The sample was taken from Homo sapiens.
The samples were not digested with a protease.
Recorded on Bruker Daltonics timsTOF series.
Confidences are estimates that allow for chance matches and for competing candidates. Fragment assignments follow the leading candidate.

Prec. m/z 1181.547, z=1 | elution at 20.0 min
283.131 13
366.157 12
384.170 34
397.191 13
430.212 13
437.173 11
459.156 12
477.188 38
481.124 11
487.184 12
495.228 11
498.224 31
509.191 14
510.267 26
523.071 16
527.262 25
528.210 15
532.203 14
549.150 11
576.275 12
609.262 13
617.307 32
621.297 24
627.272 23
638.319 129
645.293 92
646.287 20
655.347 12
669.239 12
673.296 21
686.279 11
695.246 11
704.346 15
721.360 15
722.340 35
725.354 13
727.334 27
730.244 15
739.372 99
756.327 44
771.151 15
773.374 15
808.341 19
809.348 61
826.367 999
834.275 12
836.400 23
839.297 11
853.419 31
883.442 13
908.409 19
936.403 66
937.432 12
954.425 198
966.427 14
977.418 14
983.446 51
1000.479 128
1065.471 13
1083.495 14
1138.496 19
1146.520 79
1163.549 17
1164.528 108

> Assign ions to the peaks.
y7 = 826.367; y8 +Q = 954.425; b5 = 510.267; b6 +Q = 638.319; b7 +T = 739.372; b8 +N = 853.419; b9 +F = 1000.479; y7-H2O = 808.341; y7-NH3 = 809.348; y8-H2O = 936.403; y9-NH3 = 1065.471; b6-NH3 = 621.297; b7-H2O = 721.360; b7-NH3 = 722.340; b8-NH3 = 836.400; b9-NH3 = 983.446; p-H2O = 1163.549; p-NH3 = 1164.528; int(PGQTN) = 498.224; int(PGQTNF) = 645.293; int(PGQTNF) M+1 = 646.287

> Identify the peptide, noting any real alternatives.
VQQPGQTNFY
Confidence: secure, 99%